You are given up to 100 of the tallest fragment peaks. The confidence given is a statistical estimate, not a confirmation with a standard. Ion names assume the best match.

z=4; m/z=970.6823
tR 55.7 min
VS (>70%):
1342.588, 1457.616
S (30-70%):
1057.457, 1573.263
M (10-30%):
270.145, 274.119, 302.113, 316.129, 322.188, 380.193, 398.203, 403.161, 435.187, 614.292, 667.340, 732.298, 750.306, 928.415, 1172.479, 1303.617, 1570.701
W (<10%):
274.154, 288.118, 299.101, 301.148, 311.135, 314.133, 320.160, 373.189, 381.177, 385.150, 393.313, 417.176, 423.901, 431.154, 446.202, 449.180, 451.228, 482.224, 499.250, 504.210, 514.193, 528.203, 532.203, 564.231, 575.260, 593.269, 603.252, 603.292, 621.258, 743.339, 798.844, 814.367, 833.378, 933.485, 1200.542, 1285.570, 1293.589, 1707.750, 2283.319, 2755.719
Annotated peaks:
270.145	internal-PAT
274.119	internal-DW-CO
288.118	internal-ATD
301.148	internal-DGK
302.113	internal-DW
314.133	internal-TPD
316.129	internal-WE
320.160	b3
322.188	y2
385.150	internal-TDW-H2O
398.203	internal-PDGK
403.161	internal-TDW
417.176	b4-H2O
431.154	internal-DWE
435.187	b4
451.228	y3
482.224	internal-PATPD
532.203	internal-TDWE
593.269	a5
603.252	b5-H2O
614.292	y4
621.258	b5
732.298	b6-H2O
743.339	y5
750.306	b6
814.367	y6
928.415	y7
1057.457	y8
1172.479	y9
1285.570	y10
1342.588	y11
1457.616	y12
1570.701	y13
1707.750	y14
Peptide candidates:
- FATDWEPATPDGKPVM(ox)NNNAHIDGLDENAEYEFR (99%)
Monoisotopic mass: 3878.7118 Da | Error: -3.0 ppm | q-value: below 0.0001 | Order taken from the database: F1-T3, P7-A20, F33-R34

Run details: The origin of the sample is Schistosoma mansoni. Protease used: trypsin.